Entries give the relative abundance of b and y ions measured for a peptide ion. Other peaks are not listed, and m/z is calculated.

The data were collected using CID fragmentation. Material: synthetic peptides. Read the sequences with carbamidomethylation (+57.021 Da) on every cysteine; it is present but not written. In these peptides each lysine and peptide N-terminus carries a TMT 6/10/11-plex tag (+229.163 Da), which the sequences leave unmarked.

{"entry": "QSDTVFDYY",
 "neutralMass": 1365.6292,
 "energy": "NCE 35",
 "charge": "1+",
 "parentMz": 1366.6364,
 "peak_list": {"1022.499": [100, "b7"],"1185.562": [35, "b8"],"560.288": [22, "b3"],"760.404": [20, "b5"],"907.472": [14, "b6"],"661.335": [11, "b4"],"445.261": [2, "b2"]}}

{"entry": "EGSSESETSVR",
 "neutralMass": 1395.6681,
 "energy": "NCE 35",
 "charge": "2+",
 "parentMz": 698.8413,
 "peak_list": {"935.416": [100, "b7"],"678.342": [94, "y6"],"462.267": [76, "y4"],"1038.470": [74, "y10"],"719.341": [62, "b5"],"359.213": [34, "b1"],"806.373": [31, "b6"],"1222.564": [28, "b10"],"1123.495": [26, "b9"],"503.266": [25, "b3"],"1036.463": [23, "b8"],"591.310": [21, "y5"],"894.416": [21, "y8"],"590.298": [19, "b4"],"981.448": [16, "y9"],"807.384": [15, "y7"],"416.234": [12, "b2"],"274.187": [5, "y2"],"447.712": [4, "y8++"],"519.739": [4, "y10++"],"339.674": [3, "y6++"],"361.219": [3, "y3"]}}

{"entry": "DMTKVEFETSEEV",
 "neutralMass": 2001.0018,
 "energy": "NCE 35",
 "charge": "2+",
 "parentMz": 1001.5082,
 "peak_list": {"942.969": [100, "b12++"],"878.447": [59, "b11++"],"719.886": [44, "b8++"],"581.831": [29, "b6++"],"770.410": [29, "b9++"],"655.365": [22, "b7++"],"813.926": [22, "b10++"],"934.543": [20, "b4"],"1162.654": [18, "b6"],"345.197": [13, "b1"],"1033.612": [11, "b5"],"969.405": [9, "y8"],"1309.723": [9, "b7"],"1438.765": [9, "b8"],"1657.819": [8, "y12"],"476.238": [3, "b2"],"577.285": [3, "b3"],"1425.731": [3, "y10"],"1526.779": [3, "y11"],"1539.813": [3, "b9"],"840.362": [2, "y7"],"1755.888": [2, "b11"],"829.413": [1, "y12++"]}}